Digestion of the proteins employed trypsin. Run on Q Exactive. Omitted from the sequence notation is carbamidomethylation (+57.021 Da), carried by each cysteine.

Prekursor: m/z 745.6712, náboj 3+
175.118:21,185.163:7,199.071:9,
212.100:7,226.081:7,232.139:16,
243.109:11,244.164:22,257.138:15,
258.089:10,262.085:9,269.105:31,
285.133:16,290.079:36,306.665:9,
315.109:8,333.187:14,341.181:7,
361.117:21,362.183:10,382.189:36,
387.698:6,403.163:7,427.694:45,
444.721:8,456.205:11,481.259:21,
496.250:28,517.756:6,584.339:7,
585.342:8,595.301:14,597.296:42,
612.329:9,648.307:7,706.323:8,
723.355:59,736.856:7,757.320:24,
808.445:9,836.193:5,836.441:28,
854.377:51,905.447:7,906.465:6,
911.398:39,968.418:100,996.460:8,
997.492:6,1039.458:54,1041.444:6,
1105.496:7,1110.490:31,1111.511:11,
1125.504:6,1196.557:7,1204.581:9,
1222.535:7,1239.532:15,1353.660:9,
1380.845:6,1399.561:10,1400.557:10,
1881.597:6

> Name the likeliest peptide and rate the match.
MHLVNQICEAAGGPCTYTGR
How sure: 0.99

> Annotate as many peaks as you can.
y1 = 175.12; internal-GGP = 212.10; y2 = 232.14; internal-NQ = 243.11; internal-PC = 258.09; internal-CT = 262.09; b2 = 269.11; internal-CE = 290.08; internal-GPC = 315.11; y3 = 333.19; internal-CEA = 361.12; b6 2+ = 362.18; b3 = 382.19; internal-ICE = 403.16; y7 2+ = 427.69; y8 2+ = 456.21; b4 = 481.26; y4 = 496.25; b5 = 595.30; y5 = 597.30; b6-NH3 = 706.32; b6 = 723.36; y6 = 757.32; a7 = 808.45; b7 = 836.44; y7 = 854.38; y8 = 911.40; y9 = 968.42; b8 = 996.46; y10 = 1039.46; y11 = 1110.49; b9 = 1125.50; b10 = 1196.56; y12 = 1239.53; y13 = 1399.56; y13 M+1 = 1400.56

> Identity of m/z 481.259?
The signal at m/z 481.259 corresponds to b4, namely the first 4 residues (MHLV), charge 1+.

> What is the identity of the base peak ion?
m/z 968.418 represents y9, namely the last 9 residues (GGPCTYTGR), charge 1+.

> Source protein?
Group 1 truncated hemoglobin (NITMOv2_1993, A0A0K2GBU2), residues 73 to 92.